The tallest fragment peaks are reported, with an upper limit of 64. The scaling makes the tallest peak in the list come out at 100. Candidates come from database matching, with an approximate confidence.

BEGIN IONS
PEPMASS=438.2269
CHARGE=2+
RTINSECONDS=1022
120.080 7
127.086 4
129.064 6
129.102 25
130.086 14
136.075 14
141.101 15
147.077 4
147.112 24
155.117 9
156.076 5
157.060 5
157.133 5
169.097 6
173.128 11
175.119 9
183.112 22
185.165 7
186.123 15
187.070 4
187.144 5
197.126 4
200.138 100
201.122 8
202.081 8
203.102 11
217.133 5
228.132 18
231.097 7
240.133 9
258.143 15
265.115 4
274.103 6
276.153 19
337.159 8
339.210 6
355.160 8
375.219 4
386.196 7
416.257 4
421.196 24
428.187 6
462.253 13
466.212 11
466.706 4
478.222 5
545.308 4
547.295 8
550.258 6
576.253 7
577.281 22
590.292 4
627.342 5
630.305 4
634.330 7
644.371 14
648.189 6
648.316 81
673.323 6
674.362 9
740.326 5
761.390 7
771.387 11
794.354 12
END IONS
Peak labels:
y1 147.11
y2 276.15
y3 375.22
y4 462.25
y5 577.28
y6 648.32
y7 761.39
b2 228.13
y1-H2O 129.10
y1-NH3 130.09
y2-H2O 258.14
y6-H2O 630.31
a2 200.14
int AD 187.07
int ADS 274.10
What it could be:
#1 NLADSVEK, probability 99%
PTMs: none; Calculated monoisotopic mass: 874.4396 Da; Error: -0.4 ppm; Matched intensity: 48%; Species: Caenorhabditis elegans

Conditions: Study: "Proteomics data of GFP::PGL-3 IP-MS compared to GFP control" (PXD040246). Species sampled: Caenorhabditis elegans. The sample: material: embryos; treatment: heat stress (26 °C); extract: GFP-Trap immunoprecipitation. Cleaved with trypsin. The instrument in this experiment was Orbitrap Exploris 480; ions were fragmented by HCD.